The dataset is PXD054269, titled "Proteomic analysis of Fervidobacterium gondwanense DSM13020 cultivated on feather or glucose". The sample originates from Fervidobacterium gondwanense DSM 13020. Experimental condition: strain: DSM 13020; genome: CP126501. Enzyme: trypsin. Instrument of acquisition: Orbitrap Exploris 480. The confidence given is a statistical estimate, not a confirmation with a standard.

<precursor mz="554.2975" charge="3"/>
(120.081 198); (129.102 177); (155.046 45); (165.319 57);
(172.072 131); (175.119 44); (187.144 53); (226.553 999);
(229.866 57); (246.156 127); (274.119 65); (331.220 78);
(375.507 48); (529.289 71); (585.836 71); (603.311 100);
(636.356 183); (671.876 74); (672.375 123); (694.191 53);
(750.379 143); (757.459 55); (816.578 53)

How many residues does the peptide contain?
Number of residues: 15.

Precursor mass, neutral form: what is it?
Computed: 1659.871 Da. Method: (m/z − 1.00728) × 3.

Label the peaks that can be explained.
y1 +R at 175.12; y2 +R at 331.22; y9^2+ at 529.29; y10^2+ +I at 585.84; y11^2+ +T at 636.36; y12^2+ +A at 671.88; b2 +GN at 172.07; b2-NH3 at 155.05; Imm-F at 120.08

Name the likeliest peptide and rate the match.
1. GNFATIQGDIVVDRR [0.99]

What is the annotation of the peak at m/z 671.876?
That's y12^2+ at m/z 671.876, in other words the last 12 residues (ATIQGDIVVDRR), charge 2+.

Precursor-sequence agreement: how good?
Using the theoretical m/z of 554.2970, one obtains an error of +0.8 ppm.

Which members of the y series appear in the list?
y1, y2, y9, y10, y11 and y12.